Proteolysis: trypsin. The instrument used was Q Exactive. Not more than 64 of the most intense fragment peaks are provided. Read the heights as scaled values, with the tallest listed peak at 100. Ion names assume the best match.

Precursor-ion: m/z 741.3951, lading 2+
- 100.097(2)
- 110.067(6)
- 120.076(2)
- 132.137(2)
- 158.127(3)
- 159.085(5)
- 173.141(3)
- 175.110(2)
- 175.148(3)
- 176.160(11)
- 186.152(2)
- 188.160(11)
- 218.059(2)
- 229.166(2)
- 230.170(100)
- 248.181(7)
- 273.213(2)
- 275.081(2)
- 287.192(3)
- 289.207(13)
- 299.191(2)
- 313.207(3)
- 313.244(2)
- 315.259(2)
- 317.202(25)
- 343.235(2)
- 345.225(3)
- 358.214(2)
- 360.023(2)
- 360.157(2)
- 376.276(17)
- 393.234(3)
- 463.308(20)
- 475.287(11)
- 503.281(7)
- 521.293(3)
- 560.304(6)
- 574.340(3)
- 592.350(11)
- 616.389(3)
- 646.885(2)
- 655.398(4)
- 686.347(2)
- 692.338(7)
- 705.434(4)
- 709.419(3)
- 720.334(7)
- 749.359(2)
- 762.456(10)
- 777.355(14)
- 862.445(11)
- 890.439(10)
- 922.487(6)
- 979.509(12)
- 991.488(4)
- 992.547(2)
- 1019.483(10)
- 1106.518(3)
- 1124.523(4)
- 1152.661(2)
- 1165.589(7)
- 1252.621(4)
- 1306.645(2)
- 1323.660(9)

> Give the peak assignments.
376.276 (y1+ +K[+229.1629]), 463.308 (y2+ +S), 592.350 (y3+ +E), 705.434 (y4+ +L), 762.456 (y5+ +G), 922.487 (y6+ +C[+57.0215]), 979.509 (y7+ +G), 1165.589 (y8+ +W), 317.202 (b1+ +[+229.1629]-S), 503.281 (b2+ +W), 560.304 (b3+ +G), 720.334 (b4+ +C[+57.0215]), 777.355 (b5+ +G), 890.439 (b6+ +L), 1019.483 (b7+ +E), 1106.518 (b8+ +S), 574.340 (y3-H2O+), 289.207 (a1+), 475.287 (a2+), 692.338 (a4+), 749.359 (a5+), 862.445 (a6+), 991.488 (a7+), 218.059 (GC[+57.0215] internal), 275.081 (GC[+57.0215]G internal), 230.170 (tag ion)

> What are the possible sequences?
[+229.1629]-SWGC[+57.0215]GLESK[+229.1629]
Est. probability: 99%

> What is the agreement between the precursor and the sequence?
Calculated m/z: 741.3948; error: +0.4 ppm.

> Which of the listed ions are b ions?
b1, b2, b3, b4, b5, b6, b7 and b8.

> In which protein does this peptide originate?
Na(+)/citrate cotransporter (SLC13A5, Q86YT5), residues 284 to 292.

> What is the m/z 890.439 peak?
The identity of the m/z 890.439 peak is b6+: the first 6 residues (SWGCGL), charge 1+.